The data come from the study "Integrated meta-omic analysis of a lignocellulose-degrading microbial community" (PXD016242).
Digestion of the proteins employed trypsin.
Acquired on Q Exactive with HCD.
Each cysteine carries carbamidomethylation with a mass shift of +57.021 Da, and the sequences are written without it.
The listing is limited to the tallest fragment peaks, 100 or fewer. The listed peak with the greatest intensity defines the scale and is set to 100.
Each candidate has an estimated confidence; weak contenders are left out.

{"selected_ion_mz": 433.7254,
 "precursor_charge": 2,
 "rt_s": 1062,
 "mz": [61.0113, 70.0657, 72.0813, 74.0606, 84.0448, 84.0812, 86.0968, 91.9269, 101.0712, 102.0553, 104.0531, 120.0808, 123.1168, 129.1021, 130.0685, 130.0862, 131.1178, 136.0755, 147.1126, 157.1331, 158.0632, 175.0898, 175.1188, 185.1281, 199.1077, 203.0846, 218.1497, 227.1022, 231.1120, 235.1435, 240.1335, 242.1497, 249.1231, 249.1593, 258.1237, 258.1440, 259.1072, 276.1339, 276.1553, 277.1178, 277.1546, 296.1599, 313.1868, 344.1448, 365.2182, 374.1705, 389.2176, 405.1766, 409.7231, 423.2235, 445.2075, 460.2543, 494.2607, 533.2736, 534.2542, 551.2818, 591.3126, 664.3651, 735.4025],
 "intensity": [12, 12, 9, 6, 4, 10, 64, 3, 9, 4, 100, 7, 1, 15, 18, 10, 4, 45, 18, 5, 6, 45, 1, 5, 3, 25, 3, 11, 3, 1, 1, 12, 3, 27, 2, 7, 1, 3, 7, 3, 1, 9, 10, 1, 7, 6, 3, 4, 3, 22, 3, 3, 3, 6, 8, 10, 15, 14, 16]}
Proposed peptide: MAIQFEK
Confidence in the match: 99%
Other possibilities: none
Elemental formula: C39H63N9O11S
Calculated monoisotopic mass: 865.4368 Da
Precursor mass error: -0.6 ppm
Bond coverage: 6 of 6
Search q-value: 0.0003
Precursor neutral mass: 865.436 Da
Residues the ladder does not order: none
Annotated peaks: 104.0531 (imm M), 86.0968 (imm L/I), 175.0898 (a2), 203.0846 (b2), 423.2235 (y3), 147.1126 (y1), 735.4025 (y6), 129.1021 (y1-18), 664.3651 (y5), 242.1497 (internal-IQ), 130.0862 (y1-17), 84.0812 (imm K-17), 551.2818 (y4), 313.1868 (internal-AIQ), 101.0712 (imm Q), 534.2542 (y4-17), 120.0808 (imm F), 258.1440 (y2-18), 276.1553 (y2), 533.2736 (y4-18), 185.1281 (internal-AI), 157.1331 (internal-AI-28), 405.1766 (internal-QFE), 102.0553 (imm E), 84.0448 (imm E-18), 389.2176 (internal-IQF), 277.1178 (internal-FE), 276.1339 (internal-QF), 460.2543 (internal-AIQF), 249.1231 (internal-FE-28), 259.1072 (internal-FE-18)